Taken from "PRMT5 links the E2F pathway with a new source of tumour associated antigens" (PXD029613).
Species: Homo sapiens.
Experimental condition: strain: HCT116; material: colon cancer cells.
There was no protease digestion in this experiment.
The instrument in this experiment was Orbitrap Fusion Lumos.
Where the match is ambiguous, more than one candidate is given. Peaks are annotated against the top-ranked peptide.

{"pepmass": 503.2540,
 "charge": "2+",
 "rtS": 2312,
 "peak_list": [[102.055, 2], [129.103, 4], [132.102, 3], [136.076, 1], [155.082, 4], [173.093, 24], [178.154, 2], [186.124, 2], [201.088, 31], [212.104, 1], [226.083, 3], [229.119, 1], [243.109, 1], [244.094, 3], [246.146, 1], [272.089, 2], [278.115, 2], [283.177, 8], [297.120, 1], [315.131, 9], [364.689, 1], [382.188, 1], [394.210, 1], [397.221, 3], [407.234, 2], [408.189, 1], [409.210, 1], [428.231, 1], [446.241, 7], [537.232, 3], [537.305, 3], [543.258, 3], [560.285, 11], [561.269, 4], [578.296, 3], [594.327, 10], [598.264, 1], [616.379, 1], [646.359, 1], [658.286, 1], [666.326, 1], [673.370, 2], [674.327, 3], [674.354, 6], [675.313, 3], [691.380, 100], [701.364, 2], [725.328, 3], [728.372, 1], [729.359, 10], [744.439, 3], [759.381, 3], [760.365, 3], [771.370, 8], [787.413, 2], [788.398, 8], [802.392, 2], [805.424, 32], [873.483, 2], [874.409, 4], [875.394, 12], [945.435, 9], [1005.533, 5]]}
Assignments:
102.055: Imm-E
132.102: y1
136.076: Imm-Y
155.082: int(PG)
173.093: a2
186.124: int(GK)
201.088: b2
212.104: int(NP)
226.083: int(EN-H2O)
229.119: y2-NH3
244.094: int(EN)
246.146: y2
278.115: int(YN)
283.177: int(PGK)
297.120: b3-H2O
315.131: b3
397.221: int(NPGK)
409.210: y3
446.241: int(PGKY)
537.305: y4
560.285: int(PGKYN)
594.327: y5
674.354: y6-NH3
691.380: y6
760.365: b7
788.398: y7-NH3
805.424: y7
874.409: b8
Candidate: AENPGKYNI
Assignment confidence: 0.99
Could also be: none found
Modified residues: none; Elemental formula: C44H68N12O15; Calculated mass: 1004.4927 Da; Error: +0.7 ppm; Intensity explained: 73%; Cleavages seen: 7 of 8; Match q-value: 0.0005; Order not shown by the fragments: A1-E2